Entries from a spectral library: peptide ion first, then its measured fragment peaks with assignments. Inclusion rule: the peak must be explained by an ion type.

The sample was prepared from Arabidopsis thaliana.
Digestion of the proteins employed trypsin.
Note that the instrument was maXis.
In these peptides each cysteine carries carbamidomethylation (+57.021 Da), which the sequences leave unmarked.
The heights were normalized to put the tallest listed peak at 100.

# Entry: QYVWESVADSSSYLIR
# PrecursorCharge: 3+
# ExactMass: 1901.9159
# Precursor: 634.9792
m/z	Relative intensity	Ion
271.174	12	y2-NH3
288.201	17	y2
292.128	10	b2
373.185	12	b3-H2O
374.172	30	b3-NH3
391.196	19	b3
403.161	9	internal-WES
564.348	40	y4
651.380	79	y5
688.304	17	b5-H2O
706.312	19	b5
738.412	100	y6
775.334	44	b6-H2O
793.352	52	b6
825.444	29	y7
892.419	7	b7
940.470	53	y8
945.436	6	b8-H2O
993.491	15	y9-H2O
1011.516	46	y9
//
Match confidence: high

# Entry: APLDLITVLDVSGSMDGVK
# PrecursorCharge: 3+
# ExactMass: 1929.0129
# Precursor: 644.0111
m/z	Relative intensity	Ion
303.201	11	y3
397.202	23	b4
510.288	14	b5
549.270	10	y5
623.376	33	b6
636.303	16	y6
693.324	72	y7
706.408	53	b7-H2O
780.353	100	y8
795.501	12	a8
805.485	19	b8-H2O
823.493	18	b8
879.414	24	y9
994.451	45	y10
1051.606	36	b10
//
Match confidence: high